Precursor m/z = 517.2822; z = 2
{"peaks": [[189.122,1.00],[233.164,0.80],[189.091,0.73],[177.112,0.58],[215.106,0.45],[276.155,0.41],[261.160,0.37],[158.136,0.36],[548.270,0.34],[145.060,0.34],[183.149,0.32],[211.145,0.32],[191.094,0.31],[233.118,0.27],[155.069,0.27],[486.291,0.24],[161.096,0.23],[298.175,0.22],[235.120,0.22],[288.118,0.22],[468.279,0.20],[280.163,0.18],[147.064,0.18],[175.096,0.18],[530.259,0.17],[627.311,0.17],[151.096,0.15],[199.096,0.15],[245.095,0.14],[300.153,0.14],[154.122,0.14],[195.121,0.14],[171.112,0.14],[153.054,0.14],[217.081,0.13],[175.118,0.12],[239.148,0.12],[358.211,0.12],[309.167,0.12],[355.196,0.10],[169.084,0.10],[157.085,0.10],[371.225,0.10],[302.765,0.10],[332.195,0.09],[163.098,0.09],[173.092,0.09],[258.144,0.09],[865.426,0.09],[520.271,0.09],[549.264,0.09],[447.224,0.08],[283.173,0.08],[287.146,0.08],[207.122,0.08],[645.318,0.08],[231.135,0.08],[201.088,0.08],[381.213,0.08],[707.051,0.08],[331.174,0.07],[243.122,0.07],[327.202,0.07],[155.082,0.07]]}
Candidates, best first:
  FLADTPLSGL	99%
Calculated mass: 1032.5492 Da | Precursor error: +0.7 ppm | Intensity explained: 40% | Backbone bonds with an ion: 7 of 9 | Source protein: Carboxypeptidase (CHLRE_17g746597v5, A0A2K3CS44) | Location: 542-551 | Species: Chlamydomonas reinhardtii | Order not shown by the fragments: F1-L2, G9-L10
Interpreted peaks: y2 189.122, y3 276.155, y5 486.291, b2 261.160, b3 332.195, b4 447.224, b5 548.270, b6 645.318, y2-H2O 171.112, y3-H2O 258.144, y4-H2O 371.225, y5-H2O 468.279, b5-H2O 530.259, b6-H2O 627.311, a2 233.164, a5 520.271, internal PLS-H2O 280.163, internal ADT 288.118, internal PLS 298.175, internal LAD 300.153, internal PLSG 355.196

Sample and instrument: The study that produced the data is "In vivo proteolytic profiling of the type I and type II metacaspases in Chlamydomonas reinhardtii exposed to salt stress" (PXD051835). Sample species: Chlamydomonas reinhardtii. Conditions of this sample: material: cells; extract: N-terminal peptides enriched by strong cation exchange; mix: wild type (light label) and metacaspase mutant (heavy label). Enzyme used for proteolysis: trypsin. Data were collected with HCD fragmentation on Q Exactive HF.